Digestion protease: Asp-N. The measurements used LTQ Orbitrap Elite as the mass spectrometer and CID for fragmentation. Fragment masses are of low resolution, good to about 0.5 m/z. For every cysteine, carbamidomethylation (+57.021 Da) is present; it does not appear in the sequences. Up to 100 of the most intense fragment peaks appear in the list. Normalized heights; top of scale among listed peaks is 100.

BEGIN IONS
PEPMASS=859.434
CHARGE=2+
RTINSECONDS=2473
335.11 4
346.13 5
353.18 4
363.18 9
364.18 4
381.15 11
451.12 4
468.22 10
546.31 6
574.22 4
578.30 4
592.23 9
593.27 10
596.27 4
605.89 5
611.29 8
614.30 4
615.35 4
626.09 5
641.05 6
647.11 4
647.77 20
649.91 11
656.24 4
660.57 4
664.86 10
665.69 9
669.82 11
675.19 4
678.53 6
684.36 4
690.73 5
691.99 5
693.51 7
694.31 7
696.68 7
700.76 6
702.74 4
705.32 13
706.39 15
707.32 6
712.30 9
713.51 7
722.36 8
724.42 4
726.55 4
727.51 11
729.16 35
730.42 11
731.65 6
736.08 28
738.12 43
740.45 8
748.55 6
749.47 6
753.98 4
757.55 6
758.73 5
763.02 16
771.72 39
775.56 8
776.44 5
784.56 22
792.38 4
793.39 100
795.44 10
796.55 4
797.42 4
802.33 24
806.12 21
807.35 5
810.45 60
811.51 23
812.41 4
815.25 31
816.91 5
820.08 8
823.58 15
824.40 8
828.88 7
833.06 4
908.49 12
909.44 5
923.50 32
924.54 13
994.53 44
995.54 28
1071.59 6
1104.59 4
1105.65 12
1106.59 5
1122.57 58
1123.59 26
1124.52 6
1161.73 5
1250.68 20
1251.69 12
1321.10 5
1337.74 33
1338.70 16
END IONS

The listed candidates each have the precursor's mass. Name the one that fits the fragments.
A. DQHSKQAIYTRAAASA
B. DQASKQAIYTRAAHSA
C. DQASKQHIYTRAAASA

Option A, DQHSKQAIYTRAAASA.

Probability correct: 99%
Assigned peaks: [(793.39, "y8-NH3 or y15-H2O^2+"), (810.45, "y8"), (1122.57, "y11"), (994.53, "y10"), (738.12, "y14^2+"), (771.72, "b14^2+"), (1337.74, "y13"), (923.50, "y9"), (815.25, "b15^2+"), (995.54, "y10 M+1"), (736.08, "b13^2+"), (1123.59, "y11 M+1"), (811.51, "y8 M+1"), (1250.68, "y12"), (1338.70, "y13 M+1"), (706.39, "b6-H2O"), (924.54, "y9 M+1"), (908.49, "b8"), (1105.65, "y11-NH3"), (1251.69, "y12 M+1"), (669.82, "y13^2+"), (381.15, "b3"), (664.86, "b11^2+"), (795.44, "b7"), (468.22, "b4"), (363.18, "b3-H2O"), (546.31, "y6"), (1071.59, "b9"), (909.44, "b8 M+1"), (1106.59, "y11-NH3 M+1"), (724.42, "b6"), (578.30, "b5-H2O"), (1104.59, "y11-H2O"), (596.27, "b5"), (451.12, "b4-NH3"), (792.38, "y8-H2O"), (796.55, "b7 M+1"), (353.18, "a3")]